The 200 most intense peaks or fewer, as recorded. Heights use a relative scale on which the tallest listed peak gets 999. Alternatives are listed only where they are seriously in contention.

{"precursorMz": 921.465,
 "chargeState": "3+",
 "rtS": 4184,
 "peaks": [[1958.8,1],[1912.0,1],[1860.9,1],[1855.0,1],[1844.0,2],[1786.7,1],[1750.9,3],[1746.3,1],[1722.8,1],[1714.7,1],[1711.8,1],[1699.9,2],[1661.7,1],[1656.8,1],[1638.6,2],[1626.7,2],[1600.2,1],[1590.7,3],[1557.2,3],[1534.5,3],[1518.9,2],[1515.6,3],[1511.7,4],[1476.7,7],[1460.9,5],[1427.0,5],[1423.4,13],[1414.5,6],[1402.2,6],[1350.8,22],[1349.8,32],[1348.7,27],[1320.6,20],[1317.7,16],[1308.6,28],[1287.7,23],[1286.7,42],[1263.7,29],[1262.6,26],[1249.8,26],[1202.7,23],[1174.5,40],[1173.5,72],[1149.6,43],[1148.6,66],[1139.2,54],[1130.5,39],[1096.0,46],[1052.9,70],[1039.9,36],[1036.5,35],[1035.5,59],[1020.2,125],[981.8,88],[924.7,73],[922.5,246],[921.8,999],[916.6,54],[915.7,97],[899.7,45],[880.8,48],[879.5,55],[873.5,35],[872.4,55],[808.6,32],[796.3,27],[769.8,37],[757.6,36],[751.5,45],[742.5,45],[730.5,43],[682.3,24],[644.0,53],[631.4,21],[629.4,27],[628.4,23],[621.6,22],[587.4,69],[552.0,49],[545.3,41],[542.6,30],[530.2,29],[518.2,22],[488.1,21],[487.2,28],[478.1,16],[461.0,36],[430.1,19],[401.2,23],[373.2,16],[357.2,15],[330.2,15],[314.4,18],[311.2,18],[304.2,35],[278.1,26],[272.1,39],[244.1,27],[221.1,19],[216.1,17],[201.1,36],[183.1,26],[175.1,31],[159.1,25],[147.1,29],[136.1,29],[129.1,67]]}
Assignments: 147.1 y1 +K; 278.1 y2 +M; 682.3 y5 +KEF; 461.0 y7²⁺ +TH; 1035.5 y8 +D; 518.2 y8²⁺; 1148.6 y9 +I; 1348.7 y11 +SL; 1476.7 y12 +Q; 304.2 b2 +FR; 545.3 b5 +GAL; 757.6 b7 +PD; 872.4 b8 +D; 552.0 b10²⁺ +TE; 1173.5 b11 +A; 587.4 b11²⁺; 1286.7 b12 +L; 644.0 b12²⁺; 1414.5 b13 +Q; 751.5 b14²⁺ +S; 129.1 y1-H2O; 742.5 b14-H2O²⁺; 915.7 precursor-H2O³⁺; 873.5 b8 M+1; 1036.5 y8 M+1; 1149.6 y9 M+1; 1174.5 b11 M+1; 1287.7 b12 M+1
Proposed peptide: FRGALPDDTEALQSLIDTHKEFMK (confidence 99%)
Modifications: none | Chemical formula: C122H192N32O39S | Monoisotopic mass: 2761.3745 Da | Share of listed intensity explained: 28% | Protein: Microtubule-actin cross-linking factor 1, isoforms 6/7 (Macf1, Q69ZZ9) | Position in protein: 2711-2734 | Protein's organism: Mus musculus | Precursor neutral mass: 2761.373 Da | Order not shown by the fragments: F1-R2, G3-L5, P6-D7, T9-E10, T18-H19, K20-F22

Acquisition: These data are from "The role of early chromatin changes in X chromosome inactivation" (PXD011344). Biological source: Mus musculus. Recorded for this sample: strain: TX1072 female embryonic stem cell line or derived clone; material: embryonic stem cell nuclear extract; extract: anti-FLAG immunoprecipitation, on-bead digest. Cleavage enzyme: trypsin. MS2 spectra: HCD, acquired on Orbitrap Fusion. Fragment m/z values are accurate only to about 0.5.